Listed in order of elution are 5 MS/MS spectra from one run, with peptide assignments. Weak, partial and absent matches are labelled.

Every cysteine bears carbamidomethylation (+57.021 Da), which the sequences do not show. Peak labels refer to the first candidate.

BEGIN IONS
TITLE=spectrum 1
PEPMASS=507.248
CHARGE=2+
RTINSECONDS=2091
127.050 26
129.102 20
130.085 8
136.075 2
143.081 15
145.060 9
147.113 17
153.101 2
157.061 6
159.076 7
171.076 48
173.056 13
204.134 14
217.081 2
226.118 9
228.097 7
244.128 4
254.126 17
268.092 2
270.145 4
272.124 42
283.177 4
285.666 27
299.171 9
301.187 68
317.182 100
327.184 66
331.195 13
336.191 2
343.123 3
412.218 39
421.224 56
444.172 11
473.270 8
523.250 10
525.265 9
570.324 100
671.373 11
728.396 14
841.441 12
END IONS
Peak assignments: 147.11 = y1, 204.13 = y2, 317.18 = y3, 473.27 = y5, 570.32 = y6, 285.67 = y6(2+), 671.37 = y7, 336.19 = y7(2+), 728.40 = y8, 841.44 = y9, 421.22 = y9(2+), 173.06 = b2, 343.12 = b4, 444.17 = b5, 129.10 = y1-H2O, 130.09 = y1-NH3, 299.17 = y3-H2O, 327.18 = y7-H2O(2+), 412.22 = y9-H2O(2+), 268.09 = b3-H2O, 145.06 = a2, 143.08 = internal P[Oxidation]G-CO, 159.08 = internal GT, 171.08 = internal P[Oxidation]G, 270.15 = internal GVP[Oxidation], 272.12 = internal P[Oxidation]GT, 525.27 = internal P[Oxidation]GTPGV
Possible peptides:
* GDP[Oxidation]GTPGVP[Oxidation]GK - 70%
* anything else - 30%

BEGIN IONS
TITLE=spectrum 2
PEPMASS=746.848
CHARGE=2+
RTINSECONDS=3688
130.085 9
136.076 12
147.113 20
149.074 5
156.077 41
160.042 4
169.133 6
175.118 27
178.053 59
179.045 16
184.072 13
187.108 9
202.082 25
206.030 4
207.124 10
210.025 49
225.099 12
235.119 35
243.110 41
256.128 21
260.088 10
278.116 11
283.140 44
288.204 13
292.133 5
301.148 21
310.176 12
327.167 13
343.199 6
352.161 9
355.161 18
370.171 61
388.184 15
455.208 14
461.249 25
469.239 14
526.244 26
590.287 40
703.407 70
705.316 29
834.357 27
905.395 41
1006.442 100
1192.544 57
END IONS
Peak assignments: 175.12 = y1, 461.25 = y4, 590.29 = y5, 705.32 = y6, 834.36 = y7, 905.40 = y8, 1006.44 = y9, 1192.54 = y11, 202.08 = b2, 301.15 = b3, 388.18 = b4, 184.07 = b2-H2O, 283.14 = b3-H2O, 370.17 = b4-H2O, 469.24 = b5-H2O, 187.11 = internal SV
Possible peptides:
* [Carbamyl]-ASVSVTAEDEGTQR - 85%
* anything else - 15%
Protein: Intercellular adhesion molecule 1 (ICAM1, P05362)
Location: 274-287
Order not fixed by the main ion series: A1-S2, G11-Q13

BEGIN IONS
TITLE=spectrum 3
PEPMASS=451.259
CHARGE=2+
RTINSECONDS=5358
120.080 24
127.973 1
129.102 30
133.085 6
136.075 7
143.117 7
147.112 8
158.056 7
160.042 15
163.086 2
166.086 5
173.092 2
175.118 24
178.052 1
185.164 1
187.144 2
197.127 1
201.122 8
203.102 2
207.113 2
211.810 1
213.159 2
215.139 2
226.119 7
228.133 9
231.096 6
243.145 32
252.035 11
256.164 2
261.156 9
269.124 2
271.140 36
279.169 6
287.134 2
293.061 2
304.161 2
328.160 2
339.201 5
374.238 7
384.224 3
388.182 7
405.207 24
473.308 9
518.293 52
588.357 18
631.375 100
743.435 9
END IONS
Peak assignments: 175.12 = y1, 304.16 = y2, 405.21 = y3, 518.29 = y4, 631.38 = y5, 158.06 = b2, 271.14 = b3, 384.22 = b4, 287.13 = y2-NH3, 388.18 = y3-NH3, 243.15 = a3, 187.14 = internal IT-CO, 197.13 = internal IT-H2O, 203.10 = internal TE-CO, 215.14 = internal IT, 231.10 = internal TE
Possible peptides:
* [Carbamyl]-GGILITER - 85%
* anything else - 15%
Protein: DNA mismatch repair protein Msh2 (MSH2, P43246)
Location: 220-227
Order not fixed by the main ion series: G1-G2

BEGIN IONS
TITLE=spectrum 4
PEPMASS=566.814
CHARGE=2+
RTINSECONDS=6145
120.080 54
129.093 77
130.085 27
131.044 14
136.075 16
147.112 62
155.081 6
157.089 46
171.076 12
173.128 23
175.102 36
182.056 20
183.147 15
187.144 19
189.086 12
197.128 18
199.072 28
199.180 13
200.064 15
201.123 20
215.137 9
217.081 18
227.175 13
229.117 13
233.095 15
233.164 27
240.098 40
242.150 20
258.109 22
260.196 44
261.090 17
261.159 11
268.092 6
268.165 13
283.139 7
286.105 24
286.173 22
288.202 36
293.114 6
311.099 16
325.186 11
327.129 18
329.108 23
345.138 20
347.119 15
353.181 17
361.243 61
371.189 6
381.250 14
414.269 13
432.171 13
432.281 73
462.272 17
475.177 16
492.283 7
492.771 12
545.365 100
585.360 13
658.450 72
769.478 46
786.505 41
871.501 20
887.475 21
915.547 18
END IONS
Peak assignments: 147.11 = y1, 260.20 = y2, 361.24 = y3, 432.28 = y4, 545.37 = y5, 658.45 = y6, 786.51 = y7, 915.55 = y8, 131.04 = b1, 347.12 = b3, 475.18 = b4, 130.09 = y1-NH3, 414.27 = y4-H2O, 769.48 = y7-NH3, 200.06 = b2-H2O, 329.11 = b3-H2O, 187.14 = internal TL-CO, 189.09 = internal SE-CO, 197.13 = internal TL-H2O, 199.07 = internal SE-H2O, 199.18 = internal IL-CO, 215.14 = internal TL, 217.08 = internal SE, 227.18 = internal IL, 240.10 = internal EQ-H2O, 242.15 = internal QI, 258.11 = internal EQ, 268.17 = internal LAT-H2O, 286.17 = internal LAT, 327.13 = internal SEQ-H2O, 345.14 = internal SEQ, 353.18 = internal EQI-H2O, 371.19 = internal EQI
Possible peptides:
* [Carbamyl]-SSEQILATLK - 90%
Protein: Pre-mRNA-processing factor 19 (PRPF19, Q9UMS4)
Location: 252-261
Order not fixed by the main ion series: none

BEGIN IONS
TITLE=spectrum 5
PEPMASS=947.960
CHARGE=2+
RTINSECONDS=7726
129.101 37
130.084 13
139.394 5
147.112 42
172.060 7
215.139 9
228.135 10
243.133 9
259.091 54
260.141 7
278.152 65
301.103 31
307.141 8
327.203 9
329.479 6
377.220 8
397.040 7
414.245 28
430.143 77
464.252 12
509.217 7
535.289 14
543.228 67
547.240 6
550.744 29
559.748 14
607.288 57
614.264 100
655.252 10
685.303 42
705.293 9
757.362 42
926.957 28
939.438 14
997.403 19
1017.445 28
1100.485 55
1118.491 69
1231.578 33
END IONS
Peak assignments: 147.11 = y1, 278.15 = y2, 377.22 = y3, 464.25 = y4, 535.29 = y5, 414.25 = b3, 757.36 = b6, 1017.45 = b8, 1118.49 = b9, 559.75 = b9(2+), 1231.58 = b10, 129.10 = y1-H2O, 130.08 = y1-NH3, 260.14 = y2-H2O, 1100.49 = b9-H2O, 550.74 = b9-H2O(2+), 607.29 = b10-H2O(2+), 939.44 = precursor-NH3(2+), 215.14 = internal TI, 243.13 = internal IE
Possible peptides:
* [Carbamyl]-TIRPMDMETIEASVMK - 75%
* anything else - 25%

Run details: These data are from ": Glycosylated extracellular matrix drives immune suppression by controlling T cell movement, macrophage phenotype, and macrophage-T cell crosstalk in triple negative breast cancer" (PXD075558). Organism: Homo sapiens. The digesting enzyme was trypsin. Source instrument: Q Exactive.